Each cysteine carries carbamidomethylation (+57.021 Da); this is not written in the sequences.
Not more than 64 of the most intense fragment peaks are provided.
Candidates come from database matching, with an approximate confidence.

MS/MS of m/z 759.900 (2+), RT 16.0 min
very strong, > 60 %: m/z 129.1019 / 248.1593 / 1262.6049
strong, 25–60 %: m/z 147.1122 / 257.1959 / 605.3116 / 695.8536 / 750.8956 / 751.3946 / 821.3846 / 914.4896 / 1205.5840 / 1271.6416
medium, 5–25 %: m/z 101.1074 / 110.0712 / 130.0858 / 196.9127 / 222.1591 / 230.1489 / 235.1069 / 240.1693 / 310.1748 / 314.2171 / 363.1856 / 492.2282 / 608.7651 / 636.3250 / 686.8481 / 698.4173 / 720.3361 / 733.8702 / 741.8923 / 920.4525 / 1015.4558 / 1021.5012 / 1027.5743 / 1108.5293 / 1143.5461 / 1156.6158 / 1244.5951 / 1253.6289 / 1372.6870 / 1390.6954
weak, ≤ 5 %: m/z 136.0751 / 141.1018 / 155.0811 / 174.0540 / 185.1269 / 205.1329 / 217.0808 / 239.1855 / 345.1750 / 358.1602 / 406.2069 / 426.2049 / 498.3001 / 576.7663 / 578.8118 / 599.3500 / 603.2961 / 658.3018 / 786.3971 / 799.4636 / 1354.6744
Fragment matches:
y1+: 147.1122
y2+: 248.1593
y3+: 363.1856
y4+: 492.2282
y5+: 605.3116
y6+: 720.3361
y7+: 821.3846
y8+: 920.4525
y9+: 1021.5012
y10+: 1108.5293
y11+: 1205.5840
y11++: 603.2961
y12+: 1262.6049
y13+: 1390.6954
y13++: 695.8536
b2+: 257.1959
b3+: 314.2171
b5+: 498.3001
b6+: 599.3500
b7+: 698.4173
b8+: 799.4636
b9+: 914.4896
b10+: 1027.5743
b11+: 1156.6158
b11++: 578.8118
b12+: 1271.6416
b12++: 636.3250
b13+: 1372.6870
b13++: 686.8481
y1-H2O+: 129.1019
y1-NH3+: 130.0858
y2-H2O+: 230.1489
y3-H2O+: 345.1750
y12-H2O+: 1244.5951
b2-H2O+: 239.1855
b2-NH3+: 240.1693
b12-H2O+: 1253.6289
b13-H2O+: 1354.6744
a1+: 101.1074
precursor-H2O++: 750.8956
precursor-NH3++: 751.3946
int. GP: 155.0811
int. TD: 217.0808
int. DLE: 358.1602
Peptide call: KKGPSTVTDLEDTK - very strong
PTMs: none | Explained intensity: 88% | Source protein: AP-2 complex subunit alpha-2 (AP2A2, O94973) | Protein positions: 618-631 | Organism: Homo sapiens

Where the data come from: The sample analysed here came from Homo sapiens. Experimental condition: strain: HEK293; material: cells; extract: total proteome; method: SILAC labelling; fraction: 10. For digestion, trypsin was used. Frag. method: HCD.